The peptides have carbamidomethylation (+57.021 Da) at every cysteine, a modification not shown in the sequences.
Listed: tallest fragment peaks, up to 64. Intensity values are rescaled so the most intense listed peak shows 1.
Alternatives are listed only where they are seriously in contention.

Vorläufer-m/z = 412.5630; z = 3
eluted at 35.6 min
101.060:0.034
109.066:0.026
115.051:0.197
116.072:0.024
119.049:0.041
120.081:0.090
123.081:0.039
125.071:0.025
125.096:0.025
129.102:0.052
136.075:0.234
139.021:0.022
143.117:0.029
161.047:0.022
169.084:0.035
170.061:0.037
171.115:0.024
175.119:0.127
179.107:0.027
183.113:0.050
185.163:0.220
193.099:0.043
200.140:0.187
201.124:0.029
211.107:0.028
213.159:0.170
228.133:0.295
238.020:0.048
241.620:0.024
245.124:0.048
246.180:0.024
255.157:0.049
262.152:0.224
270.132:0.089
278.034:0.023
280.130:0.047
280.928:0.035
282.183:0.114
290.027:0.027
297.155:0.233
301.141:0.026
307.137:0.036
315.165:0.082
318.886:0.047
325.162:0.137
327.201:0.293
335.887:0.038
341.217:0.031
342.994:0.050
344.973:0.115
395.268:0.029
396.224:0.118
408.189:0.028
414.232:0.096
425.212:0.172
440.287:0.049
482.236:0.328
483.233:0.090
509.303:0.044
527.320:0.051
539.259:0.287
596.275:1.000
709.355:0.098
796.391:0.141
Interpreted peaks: 115.051 int. GG, 136.075 Imm-Y, 175.119 y1, 183.113 int. LS-H2O, 185.163 a2, 200.140 int. IN-CO, 201.124 int. LS, 213.159 b2, 228.133 int. IN, 241.620 y4++, 245.124 y2-NH3, 262.152 y2, 270.132 y5++, 297.155 int. NLS-H2O, 315.165 int. NLS, 327.201 b3, 341.217 int. INL, 408.189 y3-NH3, 425.212 y3, 440.287 b4, 482.236 y4, 509.303 b5-H2O, 527.320 b5, 539.259 y5, 596.275 y6, 709.355 y7, 796.391 y8
Matches:
  VINLSLGGGYSR (prob. 0.99)
Backbone bonds with an ion: 10 of 11 | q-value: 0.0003 | Protein match: Cell wall-associated protease (wprA, P54423) | Residues: 555-566 | Protein's organism: Bacillus subtilis | Residues the ladder does not order: V1-I2

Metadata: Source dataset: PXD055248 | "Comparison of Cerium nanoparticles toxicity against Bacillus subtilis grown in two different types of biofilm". The sample originates from Bacillus subtilis. Recorded for this sample: strain: NCIB3610. The protease here was trypsin. Data were collected on Q Exactive.